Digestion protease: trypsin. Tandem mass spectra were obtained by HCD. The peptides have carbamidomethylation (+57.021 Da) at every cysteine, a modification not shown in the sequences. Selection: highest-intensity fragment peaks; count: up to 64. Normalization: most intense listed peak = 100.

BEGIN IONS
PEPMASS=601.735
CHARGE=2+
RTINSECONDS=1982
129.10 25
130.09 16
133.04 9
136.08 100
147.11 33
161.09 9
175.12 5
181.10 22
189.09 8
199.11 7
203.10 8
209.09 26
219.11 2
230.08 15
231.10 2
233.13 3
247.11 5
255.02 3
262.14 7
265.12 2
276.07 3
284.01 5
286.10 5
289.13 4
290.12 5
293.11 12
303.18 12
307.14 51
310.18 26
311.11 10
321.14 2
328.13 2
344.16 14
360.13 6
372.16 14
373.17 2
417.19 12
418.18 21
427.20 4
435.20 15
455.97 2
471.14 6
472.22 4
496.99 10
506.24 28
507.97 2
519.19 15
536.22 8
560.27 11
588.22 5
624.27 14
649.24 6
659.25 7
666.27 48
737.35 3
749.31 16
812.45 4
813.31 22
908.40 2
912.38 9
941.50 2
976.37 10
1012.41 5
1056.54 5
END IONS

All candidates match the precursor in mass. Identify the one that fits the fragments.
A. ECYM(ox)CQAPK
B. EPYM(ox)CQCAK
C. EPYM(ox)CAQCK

C, namely EPYM(ox)CAQCK.

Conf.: 0.99
Identified fragments:
129.10  y1-H2O
130.09  y1-NH3
133.04  imm C(cam)
136.08  imm Y
147.11  y1
199.11  a2
209.09  b2-H2O
289.13  y2-H2O
290.12  y2-NH3
307.14  y2
311.11  internal YM(ox)
360.13  internal CAQ
372.16  b3-H2O
417.19  y3-H2O
418.18  y3-NH3
435.20  y3
471.14  internal YM(ox)C
506.24  y4
519.19  b4-H2O
649.24  y5-NH3
666.27  y5
749.31  y6-CH4SO
813.31  y6
912.38  y7-CH4SO
976.37  y7